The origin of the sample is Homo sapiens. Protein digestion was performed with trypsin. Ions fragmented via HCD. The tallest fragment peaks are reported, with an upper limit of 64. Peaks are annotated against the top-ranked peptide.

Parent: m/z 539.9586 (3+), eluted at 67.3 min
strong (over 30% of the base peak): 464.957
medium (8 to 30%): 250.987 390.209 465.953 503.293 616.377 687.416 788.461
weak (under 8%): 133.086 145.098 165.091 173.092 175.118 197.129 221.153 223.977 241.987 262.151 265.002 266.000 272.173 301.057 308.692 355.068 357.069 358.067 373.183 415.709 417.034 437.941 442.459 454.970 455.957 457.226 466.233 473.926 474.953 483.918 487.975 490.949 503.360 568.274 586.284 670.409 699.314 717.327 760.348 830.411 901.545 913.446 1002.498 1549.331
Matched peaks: 175.118 is y1, 262.151 is y2, 390.209 is y3, 503.293 is y4, 616.377 is y5, 308.692 is y5++, 687.416 is y6, 788.461 is y7, 901.545 is y8, 586.284 is b6, 717.327 is b7, 830.411 is b8, 1002.498 is b10, 373.183 is y3-NH3, 568.274 is b6-H2O, 699.314 is b7-H2O, 913.446 is b9-H2O
Call: LGDQTAMITAILQSR
Confidence: 0.99
Also possible: none found
PTMs: none | Molecular formula: C68H120N20O23S | Monoisotopic mass: 1616.8556 Da | Precursor mass error: -1.0 ppm | Matched intensity: 35% | From protein: Protein FAN (NSMAF, Q92636) | Location: 162-176 | Protein's organism: Homo sapiens | Neutral mass: 1616.854 Da